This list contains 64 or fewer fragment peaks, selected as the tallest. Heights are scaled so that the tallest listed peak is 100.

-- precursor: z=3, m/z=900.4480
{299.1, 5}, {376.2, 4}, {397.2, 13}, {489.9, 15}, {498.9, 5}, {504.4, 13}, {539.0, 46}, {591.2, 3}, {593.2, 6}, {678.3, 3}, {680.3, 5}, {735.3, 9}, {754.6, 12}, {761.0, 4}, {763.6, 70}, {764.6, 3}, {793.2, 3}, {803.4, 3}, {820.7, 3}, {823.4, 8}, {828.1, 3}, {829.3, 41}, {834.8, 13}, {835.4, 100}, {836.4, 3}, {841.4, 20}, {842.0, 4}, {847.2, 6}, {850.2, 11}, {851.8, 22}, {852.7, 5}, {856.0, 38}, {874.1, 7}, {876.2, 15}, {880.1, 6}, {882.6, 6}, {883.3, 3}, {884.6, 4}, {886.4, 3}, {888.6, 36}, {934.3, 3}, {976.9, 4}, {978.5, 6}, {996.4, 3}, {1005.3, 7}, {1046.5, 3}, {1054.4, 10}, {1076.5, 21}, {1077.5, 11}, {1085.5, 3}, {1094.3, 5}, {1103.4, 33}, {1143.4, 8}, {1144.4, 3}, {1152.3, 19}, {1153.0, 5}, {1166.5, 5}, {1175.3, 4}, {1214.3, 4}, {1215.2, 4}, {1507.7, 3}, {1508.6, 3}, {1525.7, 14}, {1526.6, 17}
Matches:
1. [+229.1629]-S[+79.9663]PVGK[+229.1629]SPPSTGS[+79.9663]TYGSSQK[+229.1629] | 25%
2. [+229.1629]-S[+79.9663]PVGK[+229.1629]SPPSTGST[+79.9663]YGSSQK[+229.1629] | 25%
3. [+229.1629]-S[+79.9663]PVGK[+229.1629]SPPSTGSTY[+79.9663]GSSQK[+229.1629] | 10%
4. [+229.1629]-S[+79.9663]PVGK[+229.1629]SPPST[+79.9663]GSTYGSSQK[+229.1629] | 10%
5. anything else | 30%
Too few site-determining ions to place the modification firmly.
Fragment matches for the leading candidate: {"y1": 376.2, "b1": 397.2, "b6-H3PO4 2+": 498.9, "y2": 504.4, "b6-H2O 2+": 539.0, "y3": 591.2, "b3": 593.2, "y4": 678.3, "y5": 735.3, "y13-H3PO4 2+ or y12 2+": 754.6, "y13 2+": 803.4, "b12-H2O 2+": 842.0, "y14 2+": 847.2, "b14-H3PO4 2+": 934.3, "y16 2+ or y17-H3PO4 2+": 1054.4, "b6-H2O": 1076.5, "b6-H2O 13C": 1077.5, "y17 2+": 1103.4, "y18 2+": 1152.3, "y8": 1166.5, "y13-H3PO4": 1507.7, "y12": 1508.6}

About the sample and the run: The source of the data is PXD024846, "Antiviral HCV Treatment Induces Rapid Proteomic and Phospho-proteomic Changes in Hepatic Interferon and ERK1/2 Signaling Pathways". Sample from Homo sapiens. Sample conditions: material: liver biopsy; clinical group: chronic hepatitis C virus infection; treatment: before and after direct-acting antiviral therapy mixed in TMT plex. MS instrument: Orbitrap Fusion. The fragment scans are low resolution (about ±0.5 m/z).